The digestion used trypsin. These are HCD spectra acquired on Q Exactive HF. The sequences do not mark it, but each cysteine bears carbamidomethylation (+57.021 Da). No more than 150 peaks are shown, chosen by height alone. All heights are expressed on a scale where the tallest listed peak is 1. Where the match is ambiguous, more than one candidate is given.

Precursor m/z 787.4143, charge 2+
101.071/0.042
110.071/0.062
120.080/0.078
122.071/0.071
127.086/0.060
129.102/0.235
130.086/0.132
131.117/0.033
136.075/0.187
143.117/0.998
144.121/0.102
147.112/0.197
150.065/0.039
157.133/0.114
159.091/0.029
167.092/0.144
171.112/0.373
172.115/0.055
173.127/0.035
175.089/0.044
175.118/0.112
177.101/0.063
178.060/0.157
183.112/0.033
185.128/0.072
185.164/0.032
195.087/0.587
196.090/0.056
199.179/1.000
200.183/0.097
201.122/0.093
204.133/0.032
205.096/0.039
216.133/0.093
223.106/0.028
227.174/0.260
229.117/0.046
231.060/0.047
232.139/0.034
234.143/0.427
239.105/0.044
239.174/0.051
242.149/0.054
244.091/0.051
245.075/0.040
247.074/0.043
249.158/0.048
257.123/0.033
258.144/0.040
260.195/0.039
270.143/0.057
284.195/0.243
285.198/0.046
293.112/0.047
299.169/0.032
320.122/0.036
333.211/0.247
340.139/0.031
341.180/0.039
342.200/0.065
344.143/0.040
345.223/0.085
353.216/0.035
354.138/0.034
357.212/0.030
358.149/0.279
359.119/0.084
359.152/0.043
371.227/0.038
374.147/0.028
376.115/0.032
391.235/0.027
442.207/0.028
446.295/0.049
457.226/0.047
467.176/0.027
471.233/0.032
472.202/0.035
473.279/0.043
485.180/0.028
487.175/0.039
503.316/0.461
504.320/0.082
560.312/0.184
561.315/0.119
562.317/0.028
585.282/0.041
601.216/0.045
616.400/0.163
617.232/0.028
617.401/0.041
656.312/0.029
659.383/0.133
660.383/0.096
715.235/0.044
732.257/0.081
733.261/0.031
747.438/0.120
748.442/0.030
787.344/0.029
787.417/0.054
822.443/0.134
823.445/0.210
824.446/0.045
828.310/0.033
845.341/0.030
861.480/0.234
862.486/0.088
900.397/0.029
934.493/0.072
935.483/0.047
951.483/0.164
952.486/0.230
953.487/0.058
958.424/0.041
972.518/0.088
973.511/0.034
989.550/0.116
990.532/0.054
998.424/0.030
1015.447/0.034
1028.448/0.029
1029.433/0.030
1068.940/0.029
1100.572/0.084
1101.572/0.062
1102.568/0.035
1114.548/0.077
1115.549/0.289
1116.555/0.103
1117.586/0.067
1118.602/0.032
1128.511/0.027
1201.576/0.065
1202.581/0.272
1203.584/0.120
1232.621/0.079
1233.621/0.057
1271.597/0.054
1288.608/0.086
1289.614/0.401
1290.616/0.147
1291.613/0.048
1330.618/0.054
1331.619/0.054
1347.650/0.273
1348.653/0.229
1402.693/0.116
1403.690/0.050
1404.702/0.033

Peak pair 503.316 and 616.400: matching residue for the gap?
The gap comes to 113.084. The residue that fits is leucine or isoleucine (L/I), residue mass 113.084.

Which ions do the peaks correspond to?
199.179 is a2; 503.316 is y5; 234.143 is y2; 1347.650 is y12; 227.174 is b2; 333.211 is y3; 284.195 is internal-IGL; 129.102 is y1-18; 861.480 is y8; 1348.653 is y12 iso1; 147.112 is y1; 616.400 is y6; 130.086 is y1-17; 747.438 is y7; 200.183 is a2 iso1; 216.133 is y2-18; 862.486 is y8 iso1; 972.518 is y9-17; 359.119 is internal-DDQ; 1100.572 is y10-17; 504.320 is y5 iso1; 1232.621 is y11; 1117.586 is y10; 342.200 is b3; 1101.572 is y10-17 iso1; 1233.621 is y11 iso1; 1331.619 is y12-17 iso1; 1330.618 is y12-17; 787.417 is parent(2+); 446.295 is y4; 457.226 is b4; 285.198 is internal-IGL iso1; 101.071 is imm Q; 958.424 is b8; 585.282 is b5; 617.401 is y6 iso1; 344.143 is internal-IDD; 487.175 is internal-DDQQ; 1102.568 is y10-17 iso2; 472.202 is internal-IDDQ; 748.442 is y7 iso1; 357.212 is internal-GLVS; 374.147 is internal-QNM

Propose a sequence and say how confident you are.
LIDDQQNMIGLVSK (very strong)

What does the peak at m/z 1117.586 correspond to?
m/z 1117.586 is assigned as y10, that is, the last 10 residues (QQNMIGLVSK), charge 1+.

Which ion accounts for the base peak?
m/z 199.179 corresponds to a2, i.e. the first 2 residues (LI), charge 1+, minus CO.

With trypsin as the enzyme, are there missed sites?
None were missed.

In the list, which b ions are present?
b2, b3, b4, b5 and b8.